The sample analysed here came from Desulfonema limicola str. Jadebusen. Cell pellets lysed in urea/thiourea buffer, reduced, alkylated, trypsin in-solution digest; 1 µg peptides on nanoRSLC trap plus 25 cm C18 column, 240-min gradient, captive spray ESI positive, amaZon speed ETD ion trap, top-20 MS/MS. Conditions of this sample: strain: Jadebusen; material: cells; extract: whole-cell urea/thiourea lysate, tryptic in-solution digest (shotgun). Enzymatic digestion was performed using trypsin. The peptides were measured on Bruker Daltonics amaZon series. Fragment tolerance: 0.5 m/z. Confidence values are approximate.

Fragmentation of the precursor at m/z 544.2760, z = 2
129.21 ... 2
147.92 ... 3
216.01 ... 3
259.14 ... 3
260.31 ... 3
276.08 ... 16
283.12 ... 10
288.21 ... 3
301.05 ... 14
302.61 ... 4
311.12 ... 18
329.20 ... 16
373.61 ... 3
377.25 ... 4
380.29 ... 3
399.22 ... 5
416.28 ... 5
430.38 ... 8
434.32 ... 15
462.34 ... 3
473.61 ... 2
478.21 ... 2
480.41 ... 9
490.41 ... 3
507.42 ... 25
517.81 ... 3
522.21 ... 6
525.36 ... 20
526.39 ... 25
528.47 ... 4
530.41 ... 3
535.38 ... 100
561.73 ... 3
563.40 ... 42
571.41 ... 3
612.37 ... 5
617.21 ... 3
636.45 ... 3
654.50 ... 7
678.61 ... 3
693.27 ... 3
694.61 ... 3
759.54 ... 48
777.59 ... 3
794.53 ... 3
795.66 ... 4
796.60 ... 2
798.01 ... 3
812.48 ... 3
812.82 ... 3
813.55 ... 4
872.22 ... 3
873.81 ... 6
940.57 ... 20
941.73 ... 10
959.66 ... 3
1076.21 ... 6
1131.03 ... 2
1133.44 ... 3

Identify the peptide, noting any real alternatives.
AGSLPVEGTKE (very high)

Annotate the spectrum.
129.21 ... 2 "b2"
147.92 ... 3 "unassigned"
216.01 ... 3 "b3"
259.14 ... 3 "y2-NH3"
260.31 ... 3 "unassigned"
276.08 ... 16 "y2"
283.12 ... 10 "unassigned"
288.21 ... 3 "unassigned"
301.05 ... 14 "unassigned"
302.61 ... 4 "unassigned"
311.12 ... 18 "b4-H2O"
329.20 ... 16 "b4"
373.61 ... 3 "unassigned"
377.25 ... 4 "y3"
380.29 ... 3 "y7(2+)"
399.22 ... 5 "unassigned"
416.28 ... 5 "y4-H2O"
430.38 ... 8 "unassigned"
434.32 ... 15 "y4"
462.34 ... 3 "unassigned"
473.61 ... 2 "unassigned"
478.21 ... 2 "unassigned"
480.41 ... 9 "y9(2+)"
490.41 ... 3 "unassigned"
507.42 ... 25 "b6-H2O"
517.81 ... 3 "unassigned"
522.21 ... 6 "unassigned"
525.36 ... 20 "b6"
526.39 ... 25 "unassigned"
528.47 ... 4 "unassigned"
530.41 ... 3 "unassigned"
535.38 ... 100 "precursor-H2O(2+)"
561.73 ... 3 "unassigned"
563.40 ... 42 "y5"
571.41 ... 3 "unassigned"
612.37 ... 5 "unassigned"
617.21 ... 3 "unassigned"
636.45 ... 3 "b7-H2O"
654.50 ... 7 "b7"
678.61 ... 3 "unassigned"
693.27 ... 3 "unassigned"
694.61 ... 3 "unassigned"
759.54 ... 48 "y7"
777.59 ... 3 "unassigned"
794.53 ... 3 "b9-H2O"
795.66 ... 4 "unassigned"
796.60 ... 2 "unassigned"
798.01 ... 3 "unassigned"
812.48 ... 3 "b9"
812.82 ... 3 "unassigned"
813.55 ... 4 "unassigned"
872.22 ... 3 "unassigned"
873.81 ... 6 "unassigned"
940.57 ... 20 "b10"
941.73 ... 10 "b10 iso1"
959.66 ... 3 "y9"
1076.21 ... 6 "unassigned"
1131.03 ... 2 "unassigned"
1133.44 ... 3 "unassigned"

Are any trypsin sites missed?
n = 1; after K10.

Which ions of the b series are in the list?
b2, b3, b4, b6, b7, b9 and b10.

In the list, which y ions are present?
y2, y3, y4, y5, y7 and y9.